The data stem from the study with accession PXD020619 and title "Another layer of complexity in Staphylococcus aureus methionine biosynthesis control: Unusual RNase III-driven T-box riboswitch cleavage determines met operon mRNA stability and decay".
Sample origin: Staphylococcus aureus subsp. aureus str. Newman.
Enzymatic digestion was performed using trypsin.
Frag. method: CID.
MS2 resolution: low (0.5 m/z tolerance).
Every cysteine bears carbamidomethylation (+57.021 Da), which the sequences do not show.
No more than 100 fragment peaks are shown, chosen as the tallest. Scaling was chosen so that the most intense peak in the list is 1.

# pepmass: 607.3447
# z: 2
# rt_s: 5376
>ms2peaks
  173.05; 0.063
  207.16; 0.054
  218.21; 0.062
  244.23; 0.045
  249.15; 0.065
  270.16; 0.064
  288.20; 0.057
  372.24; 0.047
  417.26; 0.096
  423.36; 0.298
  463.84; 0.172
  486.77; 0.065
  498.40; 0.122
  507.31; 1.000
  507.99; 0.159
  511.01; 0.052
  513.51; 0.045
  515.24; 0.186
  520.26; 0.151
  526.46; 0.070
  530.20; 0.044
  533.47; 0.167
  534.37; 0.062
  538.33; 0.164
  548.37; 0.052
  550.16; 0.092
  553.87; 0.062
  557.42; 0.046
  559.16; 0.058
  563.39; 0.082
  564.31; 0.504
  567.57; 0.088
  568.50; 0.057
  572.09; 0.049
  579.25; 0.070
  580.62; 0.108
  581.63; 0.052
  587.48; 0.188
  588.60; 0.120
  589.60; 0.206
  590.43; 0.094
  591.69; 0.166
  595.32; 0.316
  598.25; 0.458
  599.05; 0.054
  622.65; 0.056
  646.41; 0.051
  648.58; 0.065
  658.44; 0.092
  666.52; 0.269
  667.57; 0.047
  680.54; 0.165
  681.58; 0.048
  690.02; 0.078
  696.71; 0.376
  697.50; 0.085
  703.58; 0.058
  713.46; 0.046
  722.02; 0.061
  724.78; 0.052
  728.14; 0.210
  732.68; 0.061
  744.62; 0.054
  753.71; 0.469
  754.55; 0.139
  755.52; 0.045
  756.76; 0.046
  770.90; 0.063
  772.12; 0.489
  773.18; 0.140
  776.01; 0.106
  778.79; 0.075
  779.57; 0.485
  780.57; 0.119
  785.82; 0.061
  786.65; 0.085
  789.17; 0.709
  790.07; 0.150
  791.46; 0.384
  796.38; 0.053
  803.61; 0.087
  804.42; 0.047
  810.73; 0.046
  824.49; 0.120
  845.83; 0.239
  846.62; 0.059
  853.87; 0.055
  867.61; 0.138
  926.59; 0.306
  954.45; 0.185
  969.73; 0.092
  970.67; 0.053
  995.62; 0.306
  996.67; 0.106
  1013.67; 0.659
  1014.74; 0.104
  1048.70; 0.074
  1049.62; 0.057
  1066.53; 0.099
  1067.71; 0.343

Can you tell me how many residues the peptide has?
Length: 10 residues.

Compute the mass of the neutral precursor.
1212.675 Da, the result of (m/z minus 1.00728) times 2.

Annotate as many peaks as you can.
270.16,b3-H2O
288.20,b3
417.26,b4-H2O
423.36,y3
463.84,y7^2
507.31,y8^2
538.33,y4
548.37,b5
564.31,y9^2
598.25,p-H2O^2
658.44,b6-H2O
666.52,y5
667.57,y5 isotope
779.57,y6
780.57,y6 isotope
791.46,b7
926.59,y7
954.45,b8
1013.67,y8
1014.74,y8 isotope
1067.71,b9

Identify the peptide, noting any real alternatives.
SLSFIKDYIK
Probability: 99%

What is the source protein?
Alanine--tRNA ligase (alaS, A6QHF9), residues 865 to 874.

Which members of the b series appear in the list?
b3, b5, b7, b8 and b9.

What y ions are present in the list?
y3, y4, y5, y6, y7, y8 and y9.